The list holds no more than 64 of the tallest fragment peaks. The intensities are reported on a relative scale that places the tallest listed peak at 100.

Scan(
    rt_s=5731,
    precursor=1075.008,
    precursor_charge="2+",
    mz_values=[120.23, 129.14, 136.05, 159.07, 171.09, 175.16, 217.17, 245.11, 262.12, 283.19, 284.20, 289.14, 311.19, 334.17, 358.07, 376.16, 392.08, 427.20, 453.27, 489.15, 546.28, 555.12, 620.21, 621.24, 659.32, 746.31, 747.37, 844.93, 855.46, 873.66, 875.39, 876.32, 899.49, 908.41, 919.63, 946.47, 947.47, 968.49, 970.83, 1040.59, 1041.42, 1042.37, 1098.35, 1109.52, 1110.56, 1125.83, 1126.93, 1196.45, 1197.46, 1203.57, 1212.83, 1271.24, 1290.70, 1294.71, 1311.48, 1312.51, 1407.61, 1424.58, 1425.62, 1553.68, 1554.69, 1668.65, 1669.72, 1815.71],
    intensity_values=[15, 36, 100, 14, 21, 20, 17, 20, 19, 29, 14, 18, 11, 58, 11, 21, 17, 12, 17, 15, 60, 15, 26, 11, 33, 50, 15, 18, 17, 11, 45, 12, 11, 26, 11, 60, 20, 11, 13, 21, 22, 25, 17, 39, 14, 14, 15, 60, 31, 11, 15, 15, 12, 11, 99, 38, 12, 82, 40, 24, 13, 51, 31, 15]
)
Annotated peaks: 136.05 immonium Y | 1311.48 y12 | 1424.58 y13 | 946.47 y9 | 1196.45 y11 | 546.28 y5 | 334.17 b3 | 1668.65 y15 | 746.31 y7 | 875.39 y8 | 1425.62 y13 13C | 1109.52 y10 | 1312.51 y12 13C | 659.32 y6 | 1669.72 y15 13C | 1197.46 y11 13C | 908.41 y16 2+ | 1553.68 y14 | 171.09 b2 | 376.16 y3 | 175.16 y1 | 245.11 y2-NH3 | 947.47 y9 13C | 262.12 y2 | 453.27 a4 | 1815.71 y16 | 747.37 y7 13C | 489.15 y4 | 1110.56 y10 13C | 1554.69 y14 13C | 876.32 y8 13C | 1407.61 y13-NH3 | 1203.57 b10 | 358.07 y3-H2O | 899.49 y16-H2O 2+
Proposed sequence: VAYFN(+0.98)ELDSYAESLGLNSR, fairly high
PTMs: deamidation on N5
Monoisotopic mass: 2148.0011 Da
Backbone bonds with an ion: 17 of 18
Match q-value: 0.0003
Residues the ladder does not order: V1-A2

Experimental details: Protease used: trypsin. For these measurements the instrument was Orbitrap Fusion and fragmentation was done by HCD. The fragment scans are low resolution (about ±0.5 m/z).